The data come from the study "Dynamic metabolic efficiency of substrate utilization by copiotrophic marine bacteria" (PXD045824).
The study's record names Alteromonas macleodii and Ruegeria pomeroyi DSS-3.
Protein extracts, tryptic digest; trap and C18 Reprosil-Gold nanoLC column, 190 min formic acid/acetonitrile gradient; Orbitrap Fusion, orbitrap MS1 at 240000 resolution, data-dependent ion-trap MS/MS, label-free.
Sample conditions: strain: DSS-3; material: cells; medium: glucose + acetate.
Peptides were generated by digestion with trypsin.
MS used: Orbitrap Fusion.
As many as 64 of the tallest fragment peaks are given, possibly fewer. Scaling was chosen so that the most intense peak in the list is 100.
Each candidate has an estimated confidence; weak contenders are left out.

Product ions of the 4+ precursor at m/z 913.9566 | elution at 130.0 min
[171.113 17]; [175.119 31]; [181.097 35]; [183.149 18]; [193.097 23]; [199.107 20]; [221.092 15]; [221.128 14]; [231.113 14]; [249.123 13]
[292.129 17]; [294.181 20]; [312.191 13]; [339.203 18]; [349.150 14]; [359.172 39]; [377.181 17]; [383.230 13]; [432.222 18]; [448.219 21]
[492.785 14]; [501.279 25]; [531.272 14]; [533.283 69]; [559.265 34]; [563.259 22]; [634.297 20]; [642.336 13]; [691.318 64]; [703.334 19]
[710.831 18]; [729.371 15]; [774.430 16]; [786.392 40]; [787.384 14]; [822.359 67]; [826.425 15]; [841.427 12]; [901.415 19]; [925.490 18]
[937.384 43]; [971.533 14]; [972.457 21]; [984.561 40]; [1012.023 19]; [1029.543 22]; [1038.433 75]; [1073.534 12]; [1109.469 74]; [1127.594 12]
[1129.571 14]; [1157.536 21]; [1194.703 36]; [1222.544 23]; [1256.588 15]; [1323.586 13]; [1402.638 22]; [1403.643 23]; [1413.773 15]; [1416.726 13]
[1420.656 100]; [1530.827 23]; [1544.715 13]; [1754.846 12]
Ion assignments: 175.119 -> y1 +R | 432.222 -> y3 +QE | 563.259 -> y4 +M | 634.297 -> y5 +A | 691.318 -> y6 +G | 822.359 -> y7 +M | 937.384 -> y8 +D | 1038.433 -> y9 +T | 1109.469 -> y10 +A | 1222.544 -> y11 +L | 1420.656 -> y13 +PT | 710.831 -> y13²⁺ | 249.123 -> b2 +FT | 377.181 -> b3 +Q | 448.219 -> b4 +A | 1530.827 -> b15 | 1402.638 -> y13-H2O | 231.113 -> b2-H2O | 359.172 -> b3-H2O | 1073.534 -> b11-H2O | 221.128 -> a2 | 171.113 -> int(LG) | 181.097 -> int(PT-H2O) | 193.097 -> int(GY-CO) | 199.107 -> int(PT) | 221.092 -> int(GY) | 292.129 -> int(YQ) | 294.181 -> int(PTL-H2O) | 312.191 -> int(PTL) | 349.150 -> int(GYQ) | 383.230 -> int(PTLA) | 1403.643 -> y13-H2O+i
Suggested sequence: FTQAGSEVSALLGRIPSAVGYQPTLATDMGAMQER
Est. probability: 99%
PTMs: none; Chemical formula: C157H254N44O52S2; Theoretical neutral mass: 3651.8025 Da; Error: -1.4 ppm; Intensity explained: 59%; Protein: ATP synthase subunit beta (atpD, Q5LNP1); Species: Ruegeria pomeroyi; Measured neutral mass: 3651.797 Da; Order taken from the database: F1-T2, G5-I15, P16-Q22, P23-T24, Q33-E34
Another precursor seems to contribute: RDGMVPGIVFGGDNEPLPIQIPFNR (3+), giving 533.283 -> y4 | 559.265 -> b5 | 826.425 -> b8 | 925.490 -> b9 | 984.561 -> y8 | 1194.703 -> y10 | 1544.715 -> b15 | 1754.846 -> b17